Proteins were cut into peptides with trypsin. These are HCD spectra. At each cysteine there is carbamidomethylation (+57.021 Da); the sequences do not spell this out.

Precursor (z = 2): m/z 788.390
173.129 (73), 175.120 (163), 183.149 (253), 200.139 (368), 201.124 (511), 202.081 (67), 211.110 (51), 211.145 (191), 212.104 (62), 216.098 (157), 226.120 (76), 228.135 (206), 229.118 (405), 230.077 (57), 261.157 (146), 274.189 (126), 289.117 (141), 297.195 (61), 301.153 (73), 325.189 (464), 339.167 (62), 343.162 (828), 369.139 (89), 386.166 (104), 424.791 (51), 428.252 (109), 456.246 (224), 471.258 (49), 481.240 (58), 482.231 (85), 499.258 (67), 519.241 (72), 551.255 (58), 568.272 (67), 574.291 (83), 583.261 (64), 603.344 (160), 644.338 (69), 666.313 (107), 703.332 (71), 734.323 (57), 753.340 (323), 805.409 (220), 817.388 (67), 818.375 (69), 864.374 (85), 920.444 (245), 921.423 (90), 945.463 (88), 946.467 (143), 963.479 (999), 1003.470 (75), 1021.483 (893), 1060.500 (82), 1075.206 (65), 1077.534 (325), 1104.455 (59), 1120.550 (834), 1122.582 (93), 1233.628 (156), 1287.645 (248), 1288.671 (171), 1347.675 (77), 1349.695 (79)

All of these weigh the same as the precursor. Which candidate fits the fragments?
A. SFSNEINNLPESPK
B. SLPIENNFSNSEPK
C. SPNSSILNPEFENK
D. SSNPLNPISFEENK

Candidate D.

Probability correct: 99%
Peaks accounted for:
y2 261.16
y4 519.24
y5 666.31
y6 753.34
y8 963.48
y9 1077.53
y11 1287.65
y11^2 644.34
b3 289.12
b4 386.17
b5 499.26
y8-H2O 945.46
y8-NH3 946.47
y9-NH3 1060.50
b4-NH3 369.14
b5-H2O 481.24
b5-NH3 482.23
b8-H2O 805.41
a5 471.26
int. NPL 325.19
int. PISFE 574.29
int. PISFEE 703.33
Probable second peptide in the scan: DINIVTDSDSIEVR, 2+, precursor 788.40. Ions: y1 175.12, b2 229.12, y2 274.19, b3 343.16, b4 456.25, y9 1021.48, y10 1120.55, y12 1347.68